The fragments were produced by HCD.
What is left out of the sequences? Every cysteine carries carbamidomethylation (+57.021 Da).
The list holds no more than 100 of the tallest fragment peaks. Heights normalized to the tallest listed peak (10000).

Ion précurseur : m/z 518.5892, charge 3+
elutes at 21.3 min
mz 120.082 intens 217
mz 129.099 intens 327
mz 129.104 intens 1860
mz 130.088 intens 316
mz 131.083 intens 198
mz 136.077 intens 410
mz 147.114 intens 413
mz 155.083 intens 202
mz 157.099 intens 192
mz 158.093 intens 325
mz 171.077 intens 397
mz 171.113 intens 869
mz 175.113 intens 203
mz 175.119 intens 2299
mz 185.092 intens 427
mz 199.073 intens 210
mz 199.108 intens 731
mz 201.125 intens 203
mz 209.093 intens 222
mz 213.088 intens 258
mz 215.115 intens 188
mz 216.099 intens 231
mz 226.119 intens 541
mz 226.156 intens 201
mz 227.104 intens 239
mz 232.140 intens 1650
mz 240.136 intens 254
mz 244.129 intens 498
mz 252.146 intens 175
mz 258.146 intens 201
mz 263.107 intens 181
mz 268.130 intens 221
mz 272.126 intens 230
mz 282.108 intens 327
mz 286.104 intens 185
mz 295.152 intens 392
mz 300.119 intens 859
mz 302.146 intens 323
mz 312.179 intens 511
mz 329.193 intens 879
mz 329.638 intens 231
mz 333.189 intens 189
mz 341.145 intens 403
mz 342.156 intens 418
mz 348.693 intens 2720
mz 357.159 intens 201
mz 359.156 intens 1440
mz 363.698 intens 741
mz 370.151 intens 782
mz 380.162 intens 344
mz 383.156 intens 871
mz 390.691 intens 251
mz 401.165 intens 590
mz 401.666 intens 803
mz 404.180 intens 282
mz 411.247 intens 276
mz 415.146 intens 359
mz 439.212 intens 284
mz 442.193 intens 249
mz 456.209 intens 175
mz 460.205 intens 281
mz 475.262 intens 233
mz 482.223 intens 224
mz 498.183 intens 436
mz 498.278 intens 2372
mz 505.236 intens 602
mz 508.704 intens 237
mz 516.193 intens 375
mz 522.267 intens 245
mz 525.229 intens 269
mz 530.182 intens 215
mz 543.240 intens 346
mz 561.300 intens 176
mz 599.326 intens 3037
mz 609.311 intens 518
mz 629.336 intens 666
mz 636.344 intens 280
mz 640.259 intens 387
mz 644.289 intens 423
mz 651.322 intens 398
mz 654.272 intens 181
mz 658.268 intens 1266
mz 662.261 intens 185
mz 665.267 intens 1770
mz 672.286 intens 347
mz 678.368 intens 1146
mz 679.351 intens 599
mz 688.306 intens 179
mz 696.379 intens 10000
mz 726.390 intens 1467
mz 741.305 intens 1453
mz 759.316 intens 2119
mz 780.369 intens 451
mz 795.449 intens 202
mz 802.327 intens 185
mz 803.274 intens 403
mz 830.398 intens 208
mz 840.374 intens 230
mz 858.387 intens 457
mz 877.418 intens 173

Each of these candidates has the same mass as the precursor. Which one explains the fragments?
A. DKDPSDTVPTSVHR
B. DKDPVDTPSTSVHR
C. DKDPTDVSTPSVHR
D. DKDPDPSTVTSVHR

A, namely DKDPSDTVPTSVHR.

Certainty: very high
Fragment ions:
| m/z | ion |
|---|---|
| 175.119 | y1 |
| 312.179 | y2 |
| 411.247 | y3 |
| 498.278 | y4 |
| 599.326 | y5 |
| 696.379 | y6 |
| 348.693 | y6^2 |
| 795.449 | y7 |
| 244.129 | b2 |
| 359.156 | b3 |
| 456.209 | b4 |
| 543.240 | b5 |
| 272.126 | b5^2 |
| 658.268 | b6 |
| 329.638 | b6^2 |
| 759.316 | b7 |
| 380.162 | b7^2 |
| 858.387 | b8 |
| 158.093 | y1-NH3 |
| 295.152 | y2-NH3 |
| 678.368 | y6-H2O |
| 679.351 | y6-NH3 |
| 226.119 | b2-H2O |
| 227.104 | b2-NH3 |
| 341.145 | b3-H2O |
| 171.077 | b3-H2O^2 |
| 525.229 | b5-H2O |
| 640.259 | b6-H2O |
| 741.305 | b7-H2O |
| 840.374 | b8-H2O |
| 157.099 | int. PS-CO |
| 171.113 | int. PT-CO |
| 185.092 | int. PS |
| 199.108 | int. PT |
| 201.125 | int. TV |
| 213.088 | int. DP |
| 282.108 | int. DPS-H2O |
| 300.119 | int. DPS |
| 401.165 | int. PSDT |
| 415.146 | int. DPSD |
| 522.267 | int. PTSVH |